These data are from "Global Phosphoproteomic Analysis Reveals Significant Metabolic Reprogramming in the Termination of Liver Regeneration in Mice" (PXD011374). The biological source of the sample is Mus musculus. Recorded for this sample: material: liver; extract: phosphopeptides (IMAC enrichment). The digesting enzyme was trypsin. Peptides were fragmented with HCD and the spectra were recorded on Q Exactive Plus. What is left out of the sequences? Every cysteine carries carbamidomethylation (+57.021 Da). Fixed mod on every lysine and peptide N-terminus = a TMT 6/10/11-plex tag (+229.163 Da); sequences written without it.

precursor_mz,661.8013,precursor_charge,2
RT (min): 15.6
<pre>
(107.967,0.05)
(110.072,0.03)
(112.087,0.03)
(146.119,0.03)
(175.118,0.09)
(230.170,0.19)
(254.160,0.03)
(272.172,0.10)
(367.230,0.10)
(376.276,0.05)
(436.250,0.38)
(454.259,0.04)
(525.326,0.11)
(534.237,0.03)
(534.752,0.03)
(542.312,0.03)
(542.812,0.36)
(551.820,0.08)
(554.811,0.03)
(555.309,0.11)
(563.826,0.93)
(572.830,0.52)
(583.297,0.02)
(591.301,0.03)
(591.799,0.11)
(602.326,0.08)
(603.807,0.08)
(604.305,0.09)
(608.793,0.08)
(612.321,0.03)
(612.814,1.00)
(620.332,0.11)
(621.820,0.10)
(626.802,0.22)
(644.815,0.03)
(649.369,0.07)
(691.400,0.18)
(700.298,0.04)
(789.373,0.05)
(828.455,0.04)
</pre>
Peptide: HS(ph)PS(ph)PRPR
Confidence: firm, 99%
Calculated mass: 1321.5896 Da; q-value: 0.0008; Protein match: Serine/arginine repetitive matrix protein 1 (Srrm1, Q52KI8); Precursor neutral mass: 1321.588 Da; Order taken from the database: P3-S4, P5-R6
Explained peaks:
y1	175.118
y2	272.172
y4	525.326
y6	789.373
b1	367.230
b2	534.237
y2-18	254.160
y6-98	691.400
b2-98	436.250
b4-98	700.298
p-98^2	612.814
imm(H)	110.072
imm(R-17)	112.087
tag ion	230.170